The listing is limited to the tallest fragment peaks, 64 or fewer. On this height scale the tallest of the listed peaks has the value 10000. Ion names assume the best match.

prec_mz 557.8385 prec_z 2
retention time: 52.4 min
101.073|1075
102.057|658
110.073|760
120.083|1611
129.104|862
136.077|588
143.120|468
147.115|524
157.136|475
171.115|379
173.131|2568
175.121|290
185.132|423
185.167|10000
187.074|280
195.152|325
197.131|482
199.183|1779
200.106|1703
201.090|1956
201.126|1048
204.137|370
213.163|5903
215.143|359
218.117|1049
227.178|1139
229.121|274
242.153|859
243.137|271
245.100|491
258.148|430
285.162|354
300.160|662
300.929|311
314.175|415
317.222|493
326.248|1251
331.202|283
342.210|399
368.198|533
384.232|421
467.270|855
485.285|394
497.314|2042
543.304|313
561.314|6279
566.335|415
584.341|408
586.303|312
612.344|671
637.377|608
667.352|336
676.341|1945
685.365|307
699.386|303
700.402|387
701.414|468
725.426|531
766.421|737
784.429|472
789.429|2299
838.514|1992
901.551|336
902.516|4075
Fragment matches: y1-H2O at 129.104, int LG-CO at 143.120, y1 at 147.115, int LG at 171.115, a2 at 185.167, b2-H2O at 195.152, int IL-CO at 199.183, int LD-CO at 201.126, y2 at 204.137, b2 at 213.163, int IL at 227.178, int LD at 229.121, int PM[Oxidation] at 245.100, y3 at 317.222, b3 at 326.248, int LLD at 342.210, y5-CH4SO at 497.314, y5 at 561.314, y6-CH4SO at 612.344, y6 at 676.341, y7-CH4SO at 725.426, y7 at 789.429, y8-CH4SO at 838.514, y8 at 902.516
Interpretation: VILLDPM[Oxidation]LGK (prob. 0.99)
Bonds covered: 7 of 9 | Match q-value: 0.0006

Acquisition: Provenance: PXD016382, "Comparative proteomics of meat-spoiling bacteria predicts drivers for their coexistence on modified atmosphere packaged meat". Sample details: material: bacterial cells; medium: meat simulation medium; time: exponential growth phase. The proteins had been digested by trypsin. Acquisition: HCD on Q Exactive HF-X.